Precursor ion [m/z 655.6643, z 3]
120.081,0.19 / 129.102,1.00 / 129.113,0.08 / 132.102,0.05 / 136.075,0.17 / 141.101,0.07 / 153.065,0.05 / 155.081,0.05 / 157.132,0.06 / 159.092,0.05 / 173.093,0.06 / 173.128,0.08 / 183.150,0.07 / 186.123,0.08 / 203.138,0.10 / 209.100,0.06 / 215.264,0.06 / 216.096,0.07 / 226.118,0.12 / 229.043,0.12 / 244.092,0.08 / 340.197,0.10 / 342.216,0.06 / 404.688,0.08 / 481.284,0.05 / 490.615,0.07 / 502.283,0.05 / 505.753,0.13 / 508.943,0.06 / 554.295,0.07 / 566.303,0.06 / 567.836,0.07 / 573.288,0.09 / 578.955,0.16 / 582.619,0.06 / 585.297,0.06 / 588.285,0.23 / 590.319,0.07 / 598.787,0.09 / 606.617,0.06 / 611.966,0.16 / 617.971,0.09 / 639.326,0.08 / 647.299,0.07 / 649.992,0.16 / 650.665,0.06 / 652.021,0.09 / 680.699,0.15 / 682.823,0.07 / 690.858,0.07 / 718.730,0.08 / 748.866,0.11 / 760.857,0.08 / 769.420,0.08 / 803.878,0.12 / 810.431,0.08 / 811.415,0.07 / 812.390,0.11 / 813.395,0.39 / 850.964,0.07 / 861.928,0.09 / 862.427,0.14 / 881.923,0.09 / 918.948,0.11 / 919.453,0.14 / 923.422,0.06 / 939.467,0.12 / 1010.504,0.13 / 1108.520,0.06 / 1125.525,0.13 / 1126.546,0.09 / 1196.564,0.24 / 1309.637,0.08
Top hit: KNVQDAIADAEQRGEHAL
Reliability: 99%
Modified residues: none; Precursor mass error: -0.0 ppm; Matched intensity: 41%; Bond coverage: 14 of 17; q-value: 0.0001
Peak labels:
ion	m/z
b15++	813.395
y11	1196.564
parent-NH3+++	649.992
y16++ M+1	862.427
y17++ M+1	919.453
y10	1125.525
y9	1010.504
y9++	505.753
y15-NH3++	803.878
b2-NH3	226.118
y8	939.467
y17++	918.948
y15++	812.390
b14++	748.866
y2	203.138
y3	340.197
y16++	861.928
y11++	598.787
b16++	881.923
y7	810.431
b7	769.420
Imm-R	129.113
y12	1309.637
y13++	690.858
y10-NH3	1108.520
b3	342.216
b5	585.297
y1	132.102

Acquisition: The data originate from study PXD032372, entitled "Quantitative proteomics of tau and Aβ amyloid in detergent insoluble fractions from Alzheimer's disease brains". In terms of species, the sample is from Homo sapiens. Sample conditions: material: frontal cortex; clinical group: Alzheimer's disease. enzyme=Lys-N. For these measurements the instrument was Orbitrap Eclipse and fragmentation was done by HCD.